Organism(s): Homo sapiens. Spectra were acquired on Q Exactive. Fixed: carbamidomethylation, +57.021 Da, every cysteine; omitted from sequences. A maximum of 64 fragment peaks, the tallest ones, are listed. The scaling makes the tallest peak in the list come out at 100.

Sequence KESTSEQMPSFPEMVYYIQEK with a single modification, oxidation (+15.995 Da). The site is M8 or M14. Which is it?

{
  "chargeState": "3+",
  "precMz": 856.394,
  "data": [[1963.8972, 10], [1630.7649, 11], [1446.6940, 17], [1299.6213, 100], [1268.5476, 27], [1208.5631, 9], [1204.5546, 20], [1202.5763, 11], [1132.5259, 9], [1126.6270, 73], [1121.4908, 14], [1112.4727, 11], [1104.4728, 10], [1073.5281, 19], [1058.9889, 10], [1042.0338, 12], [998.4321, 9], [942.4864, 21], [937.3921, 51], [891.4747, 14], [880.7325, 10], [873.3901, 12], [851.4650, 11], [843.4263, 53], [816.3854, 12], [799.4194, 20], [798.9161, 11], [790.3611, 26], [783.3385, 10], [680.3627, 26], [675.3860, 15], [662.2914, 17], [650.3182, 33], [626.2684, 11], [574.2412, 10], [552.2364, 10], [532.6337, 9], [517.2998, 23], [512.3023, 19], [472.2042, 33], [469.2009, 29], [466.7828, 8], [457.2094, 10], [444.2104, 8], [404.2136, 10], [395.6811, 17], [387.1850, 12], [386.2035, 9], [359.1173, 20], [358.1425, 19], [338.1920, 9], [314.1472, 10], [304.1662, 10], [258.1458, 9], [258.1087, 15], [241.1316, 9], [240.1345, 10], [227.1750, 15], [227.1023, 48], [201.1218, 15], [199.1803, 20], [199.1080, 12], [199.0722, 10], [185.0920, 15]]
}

The modification sits at M8, so the peptide is KESTSEQM[Oxidation]PSFPEMVYYIQEK. M8 fits y(10)(2+) at 650.3182, b(8) at 937.3921 and y(10) at 1299.6213; the alternative, M14, fails to.

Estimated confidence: 99%
Peaks accounted for:
- int(PS), 185.0920
- int(PE-CO), 199.1080
- int(PE), 227.1023
- b(2)-H2O, 240.1345
- int(EQ), 258.1087
- b(2), 258.1458
- int(PEM), 358.1425
- y(3)-H2O, 386.2035
- y(3)-NH3, 387.1850
- b(7)(2+), 395.6811
- y(3), 404.2136
- int(PEMV), 457.2094
- b(8)(2+), 469.2009
- y(4), 517.2998
- b(10)-H2O(2+), 552.2364
- b(11)-NH3(2+), 626.2684
- y(10)(2+), 650.3182
- b(6), 662.2914
- y(5), 680.3627
- int(PEMVYY), 783.3385
- b(7), 790.3611
- y(6), 843.4263
- b(8)-CH4SO, 873.3901
- b(8), 937.3921
- y(7), 942.4864
- y(8), 1073.5281
- b(10)-NH3, 1104.4728
- b(10), 1121.4908
- y(9), 1202.5763
- b(11)-CH4SO, 1204.5546
- b(11), 1268.5476
- y(10), 1299.6213
- y(11), 1446.6940
- y(13), 1630.7649